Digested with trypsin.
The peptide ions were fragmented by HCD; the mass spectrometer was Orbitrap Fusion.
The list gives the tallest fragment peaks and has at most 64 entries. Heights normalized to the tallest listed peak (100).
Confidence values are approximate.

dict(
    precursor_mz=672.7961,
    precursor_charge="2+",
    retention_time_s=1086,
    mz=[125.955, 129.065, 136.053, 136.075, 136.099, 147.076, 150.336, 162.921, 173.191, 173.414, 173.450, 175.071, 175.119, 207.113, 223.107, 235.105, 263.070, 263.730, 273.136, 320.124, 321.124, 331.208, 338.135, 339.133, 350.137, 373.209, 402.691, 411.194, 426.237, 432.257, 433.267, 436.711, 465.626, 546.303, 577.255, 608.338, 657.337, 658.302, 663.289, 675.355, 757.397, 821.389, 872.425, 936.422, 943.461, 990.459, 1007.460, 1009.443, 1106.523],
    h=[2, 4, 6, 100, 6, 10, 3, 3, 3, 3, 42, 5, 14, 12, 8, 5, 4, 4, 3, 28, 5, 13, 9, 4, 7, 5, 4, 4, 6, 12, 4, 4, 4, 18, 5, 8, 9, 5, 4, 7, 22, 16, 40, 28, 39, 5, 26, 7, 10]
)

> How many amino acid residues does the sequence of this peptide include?
Peptide length = 12 residues.

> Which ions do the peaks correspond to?
ion	m/z
y1	175.119
y3	331.208
y4	432.257
y5	546.303
y7	821.389
y7++	411.194
y8	936.422
y9	1007.460
b2	175.071
b3	338.135
y6-NH3	657.337
y7-CH4SO	757.397
y7-NH3++	402.691
y8-CH4SO	872.425
y9-CH4SO	943.461
y10-CH4SO	1106.523
y10-NH3++	577.255
b3-H2O	320.124
a2	147.076
internal DM(+15.99)	263.070
internal YAD	350.137
immonium Y	136.075

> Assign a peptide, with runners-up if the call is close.
1) SSYADM(+15.99)QNTGVR (0.99)

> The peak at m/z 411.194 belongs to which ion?
Ion y7++ is the peak at m/z 411.194: the last 7 residues (MQNTGVR), charge 2+.

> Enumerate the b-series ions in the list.
b2 and b3.

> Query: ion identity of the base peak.
mz=136.075; ion=immonium Y; description=the immonium ion of tyrosine